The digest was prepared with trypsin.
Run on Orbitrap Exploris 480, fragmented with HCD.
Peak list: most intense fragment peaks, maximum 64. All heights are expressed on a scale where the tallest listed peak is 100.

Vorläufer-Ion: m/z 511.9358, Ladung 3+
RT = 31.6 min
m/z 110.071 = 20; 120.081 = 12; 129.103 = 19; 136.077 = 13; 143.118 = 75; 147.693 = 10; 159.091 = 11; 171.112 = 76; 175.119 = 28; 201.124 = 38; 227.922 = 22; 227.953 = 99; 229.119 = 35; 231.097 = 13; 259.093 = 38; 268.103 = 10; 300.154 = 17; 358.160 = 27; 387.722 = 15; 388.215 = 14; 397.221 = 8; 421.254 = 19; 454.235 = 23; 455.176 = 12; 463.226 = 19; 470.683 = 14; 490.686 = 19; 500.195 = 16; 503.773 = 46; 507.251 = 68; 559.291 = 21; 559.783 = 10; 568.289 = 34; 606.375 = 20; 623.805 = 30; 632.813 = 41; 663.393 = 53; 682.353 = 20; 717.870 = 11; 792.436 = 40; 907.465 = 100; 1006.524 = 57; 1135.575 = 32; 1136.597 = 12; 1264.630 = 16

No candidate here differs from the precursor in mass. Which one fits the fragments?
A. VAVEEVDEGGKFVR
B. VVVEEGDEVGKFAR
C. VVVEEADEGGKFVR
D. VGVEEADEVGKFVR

Answer A: VAVEEVDEGGKFVR.

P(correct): 99%
Matched peaks: 120.081: imm(F) | 143.118: a2 | 171.112: b2 | 175.119: y1 | 201.124: internal-VE-CO | 229.119: internal-VE | 231.097: internal-EE-CO | 259.093: internal-EE | 300.154: internal-AVE | 358.160: internal-VEE | 387.722: y7-H2O^2 | 388.215: y7-NH3^2 | 421.254: y3 | 454.235: y8^2 | 503.773: y9^2 | 559.291: y10-H2O^2 | 559.783: y10-NH3^2 | 568.289: y10^2 | 606.375: y5 | 623.805: y11-H2O^2 | 632.813: y11^2 | 663.393: y6 | 682.353: y12^2 | 717.870: y13^2 | 792.436: y7 | 907.465: y8 | 1006.524: y9 | 1135.575: y10 | 1264.630: y11